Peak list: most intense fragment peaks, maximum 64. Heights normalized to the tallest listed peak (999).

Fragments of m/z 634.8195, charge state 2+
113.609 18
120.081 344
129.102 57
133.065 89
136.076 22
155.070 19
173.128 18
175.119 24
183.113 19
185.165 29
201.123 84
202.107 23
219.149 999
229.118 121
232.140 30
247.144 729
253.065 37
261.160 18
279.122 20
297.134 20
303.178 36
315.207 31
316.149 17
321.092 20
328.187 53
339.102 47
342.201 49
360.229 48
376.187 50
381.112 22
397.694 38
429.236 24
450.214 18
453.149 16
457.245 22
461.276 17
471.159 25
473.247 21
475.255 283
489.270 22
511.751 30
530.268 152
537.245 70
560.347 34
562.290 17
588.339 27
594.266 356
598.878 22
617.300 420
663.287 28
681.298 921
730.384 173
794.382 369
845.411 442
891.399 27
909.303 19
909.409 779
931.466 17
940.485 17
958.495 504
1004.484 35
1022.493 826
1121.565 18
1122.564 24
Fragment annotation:
120.081: immonium F
173.128: IS-CO internal
175.119: y1
183.113: IS-H2O internal
201.123: IS internal
219.149: a2
229.118: ID internal
232.140: y2
247.144: b2
303.178: y3
316.149: DIS internal
328.187: VID internal
342.201: IDI internal
360.229: b3
397.694: y8++
429.236: IDIS internal
450.214: y4
457.245: b4-H2O
473.247: y5-CH4SO
475.255: b4
511.751: y10++
530.268: y6-CH4SO
537.245: y5
560.347: a5
588.339: b5
594.266: y6
617.300: y7-CH4SO
663.287: y7-H2O
681.298: y7
730.384: y8-CH4SO
794.382: y8
845.411: y9-CH4SO
891.399: y9-H2O
909.409: y9
958.495: y10-CH4SO
1004.484: y10-H2O
1022.493: y10
1121.565: y11
1122.564: y11 iso1
Best match: FVIDISGSM(ox)AGR
Confidence: very strong, 99%
Close rivals: -
Modifications: oxidation on M9; Calculated mass: 1267.6231 Da; Bonds covered: 11 of 11; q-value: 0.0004; From protein: Inter-alpha-trypsin inhibitor heavy chain H3 (ITIH3, Q06033); Residues: 287-298; Organism: Homo sapiens; Measured neutral mass: 1267.624 Da; Stretches of unproven order: none

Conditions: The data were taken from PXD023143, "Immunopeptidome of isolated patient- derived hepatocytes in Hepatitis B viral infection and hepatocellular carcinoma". The material is from Homo sapiens. Conditions of this sample: extract: HLA-I bound peptides (immunoprecipitation). No protease was added before measurement. Instrument: Orbitrap Fusion Lumos; fragmentation: HCD.